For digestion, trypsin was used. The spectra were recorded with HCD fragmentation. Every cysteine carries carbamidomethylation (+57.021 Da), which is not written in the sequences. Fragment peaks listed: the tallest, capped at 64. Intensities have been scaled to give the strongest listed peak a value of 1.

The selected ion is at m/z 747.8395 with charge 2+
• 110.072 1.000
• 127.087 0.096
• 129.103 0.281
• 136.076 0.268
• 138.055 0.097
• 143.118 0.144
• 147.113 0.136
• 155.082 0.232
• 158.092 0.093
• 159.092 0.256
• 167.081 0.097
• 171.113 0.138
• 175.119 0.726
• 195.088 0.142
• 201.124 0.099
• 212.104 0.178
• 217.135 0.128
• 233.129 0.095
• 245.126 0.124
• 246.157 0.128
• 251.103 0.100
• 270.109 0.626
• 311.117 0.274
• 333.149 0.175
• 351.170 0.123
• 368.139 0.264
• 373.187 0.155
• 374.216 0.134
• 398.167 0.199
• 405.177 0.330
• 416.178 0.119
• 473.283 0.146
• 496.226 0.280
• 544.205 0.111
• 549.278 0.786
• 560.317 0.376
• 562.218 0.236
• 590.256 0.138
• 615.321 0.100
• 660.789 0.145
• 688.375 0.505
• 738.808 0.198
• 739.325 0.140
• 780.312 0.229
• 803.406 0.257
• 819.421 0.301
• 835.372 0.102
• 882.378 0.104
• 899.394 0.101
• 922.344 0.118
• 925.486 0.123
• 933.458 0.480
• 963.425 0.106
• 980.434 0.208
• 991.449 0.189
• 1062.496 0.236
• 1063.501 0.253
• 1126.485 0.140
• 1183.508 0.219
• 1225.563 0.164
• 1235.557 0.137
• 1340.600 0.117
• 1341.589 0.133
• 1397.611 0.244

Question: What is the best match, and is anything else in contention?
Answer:
1. PGDYENMQSVQAR (near certain, 99%)

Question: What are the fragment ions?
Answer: 127.087 a2; 136.076 imm(Y); 155.082 b2; 158.092 y1-17; 175.119 y1; 246.157 y2; 270.109 b3; 374.216 y3; 473.283 y4; 544.205 b5-18; 560.317 y5; 562.218 b5; 688.375 y6; 739.325 p-17^2; 819.421 y7; 933.458 y8; 1062.496 y9; 1063.501 y9 iso1; 1225.563 y10; 1340.600 y11; 1397.611 y12

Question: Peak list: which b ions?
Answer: b2, b3 and b5.